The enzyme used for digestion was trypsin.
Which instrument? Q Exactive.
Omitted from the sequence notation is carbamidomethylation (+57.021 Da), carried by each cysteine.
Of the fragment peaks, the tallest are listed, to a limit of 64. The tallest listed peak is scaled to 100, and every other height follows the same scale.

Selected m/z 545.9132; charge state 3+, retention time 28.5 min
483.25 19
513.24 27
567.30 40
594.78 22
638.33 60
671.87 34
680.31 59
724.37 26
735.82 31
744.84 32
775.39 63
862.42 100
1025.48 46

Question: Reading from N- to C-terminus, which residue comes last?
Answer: That is arginine (R).

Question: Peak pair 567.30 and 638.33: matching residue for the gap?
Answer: The peaks are 71.03 apart, matching alanine (A) with residue mass 71.04.

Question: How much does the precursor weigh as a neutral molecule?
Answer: That works out to 1634.718 Da: (m/z − 1.00728) × 3.

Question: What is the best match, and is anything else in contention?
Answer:
#1 FEGNYYSHASSFAR (0.99)

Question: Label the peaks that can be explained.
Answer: 513.24: y9 2+ | 567.30: y5 | 594.78: y10 2+ | 638.33: y6 | 680.31: y12 2+ | 735.82: y13-H2O 2+ | 744.84: y13 2+ | 775.39: y7 | 862.42: y8 | 1025.48: y9

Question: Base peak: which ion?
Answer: At m/z 862.42: y8, corresponding to the last 8 residues (SHASSFAR), charge 1+.